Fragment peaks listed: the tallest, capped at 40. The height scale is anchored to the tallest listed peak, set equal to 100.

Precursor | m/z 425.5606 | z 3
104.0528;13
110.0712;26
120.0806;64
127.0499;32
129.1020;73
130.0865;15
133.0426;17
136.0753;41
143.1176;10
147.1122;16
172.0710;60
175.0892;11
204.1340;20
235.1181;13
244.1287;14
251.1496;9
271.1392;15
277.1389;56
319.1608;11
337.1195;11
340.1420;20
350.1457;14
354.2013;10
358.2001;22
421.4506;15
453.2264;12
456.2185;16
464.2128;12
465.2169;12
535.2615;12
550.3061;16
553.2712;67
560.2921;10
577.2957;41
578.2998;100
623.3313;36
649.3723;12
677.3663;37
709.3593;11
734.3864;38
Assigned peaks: 147.1122 y1; 204.1340 y2; 319.1608 y3; 456.2185 y4; 553.2712 y5; 277.1389 y5++; 709.3593 y7; 358.2001 y10+++; 340.1420 b3; 453.2264 b4; 623.3313 b6; 129.1020 y1-H2O; 130.0865 y1-NH3; 535.2615 y5-H2O; 175.0892 a2; 350.1457 internal-PHD; 104.0528 imm M; 110.0712 imm H
Assignment: MAHLLGVPHDGK
Est. probability: 99%
Also possible: none in contention
PTMs: none; Elemental formula: C56H91N17O15S; Calculated monoisotopic mass: 1273.6601 Da; Error: -0.1 ppm

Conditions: Venom (10 µg) reduced, alkylated, digested with trypsin/Glu-C/chymotrypsin at high and low ratios (MELD), pooled; nanoLC (HSS T3 C18) on Q Exactive Plus, positive mode, Top12 DDA. The sample: organism: Tityus metuendus; material: crude soluble venom; extract: multi-enzymatic limited digestion (trypsin, Glu-C, chymotrypsin); method: nanoLC-MS/MS, Q Exactive Plus, positive mode, DDA Top12. These are HCD spectra.